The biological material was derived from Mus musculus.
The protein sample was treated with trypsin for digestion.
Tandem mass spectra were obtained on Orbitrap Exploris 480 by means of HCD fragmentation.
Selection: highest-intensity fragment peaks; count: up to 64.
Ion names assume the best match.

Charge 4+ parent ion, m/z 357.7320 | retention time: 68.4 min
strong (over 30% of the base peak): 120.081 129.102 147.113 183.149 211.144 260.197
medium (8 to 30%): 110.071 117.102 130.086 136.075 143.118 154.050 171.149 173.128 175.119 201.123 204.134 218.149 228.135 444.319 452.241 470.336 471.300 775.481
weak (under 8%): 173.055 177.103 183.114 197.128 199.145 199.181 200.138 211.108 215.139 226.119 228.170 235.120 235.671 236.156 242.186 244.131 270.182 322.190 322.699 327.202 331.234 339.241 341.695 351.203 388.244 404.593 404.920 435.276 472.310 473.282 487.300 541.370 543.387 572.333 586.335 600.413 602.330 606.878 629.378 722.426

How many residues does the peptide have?
It has 13 residues.

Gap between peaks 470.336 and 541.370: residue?
The gap equals 71.034 and corresponds to alanine (A), which has a residue mass of 71.037.

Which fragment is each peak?
y1 +K	147.113
y2 +I	260.197
y4 +PL	470.336
y4²⁺	235.671
y5 +A	541.370
y7 +PH	775.481
y7²⁺	388.244
b2 +VV	199.145
b3 +Q	327.202
y1-H2O	129.102
y1-NH3	130.086
y2-H2O	242.186
y11-NH3²⁺	606.878
b8-H2O²⁺	435.276
a2	171.149
int PHAPLI	629.378
imm H	110.071

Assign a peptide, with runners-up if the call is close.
{"VVQVVKPHAPLIK": 0.99}

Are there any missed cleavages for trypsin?
No missed cleavages.

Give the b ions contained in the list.
b2 and b3.

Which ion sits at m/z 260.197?
The peak at m/z 260.197 comes from y2, that is, the last 2 residues (IK), charge 1+.